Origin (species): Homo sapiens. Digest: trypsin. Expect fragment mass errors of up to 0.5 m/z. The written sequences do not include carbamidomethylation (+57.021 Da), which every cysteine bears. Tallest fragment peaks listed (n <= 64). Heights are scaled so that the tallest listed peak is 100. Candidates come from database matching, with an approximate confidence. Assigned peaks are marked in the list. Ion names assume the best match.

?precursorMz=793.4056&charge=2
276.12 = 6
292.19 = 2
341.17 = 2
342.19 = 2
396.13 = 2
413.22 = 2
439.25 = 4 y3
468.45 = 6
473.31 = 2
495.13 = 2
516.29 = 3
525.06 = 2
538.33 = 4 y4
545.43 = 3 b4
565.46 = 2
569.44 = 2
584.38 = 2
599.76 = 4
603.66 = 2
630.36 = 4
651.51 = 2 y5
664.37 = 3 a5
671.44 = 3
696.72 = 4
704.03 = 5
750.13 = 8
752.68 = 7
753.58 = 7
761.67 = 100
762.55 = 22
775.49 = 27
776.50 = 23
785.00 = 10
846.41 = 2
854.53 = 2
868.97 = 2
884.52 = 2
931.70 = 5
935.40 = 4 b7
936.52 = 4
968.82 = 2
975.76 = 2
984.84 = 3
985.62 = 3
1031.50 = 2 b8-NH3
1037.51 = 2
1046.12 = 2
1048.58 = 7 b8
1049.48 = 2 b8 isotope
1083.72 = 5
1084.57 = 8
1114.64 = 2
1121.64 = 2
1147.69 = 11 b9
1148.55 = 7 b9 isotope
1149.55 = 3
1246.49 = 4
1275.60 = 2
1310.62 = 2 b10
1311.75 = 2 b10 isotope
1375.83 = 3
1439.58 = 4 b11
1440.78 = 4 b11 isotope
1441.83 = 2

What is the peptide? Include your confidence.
{"RFQIM(+15.99)NEIVYEK": 0.99}

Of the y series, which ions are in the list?
y3, y4 and y5.

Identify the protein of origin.
U5 small nuclear ribonucleoprotein 200 kDa helicase (SNRNP200, O75643), residues 700 to 711.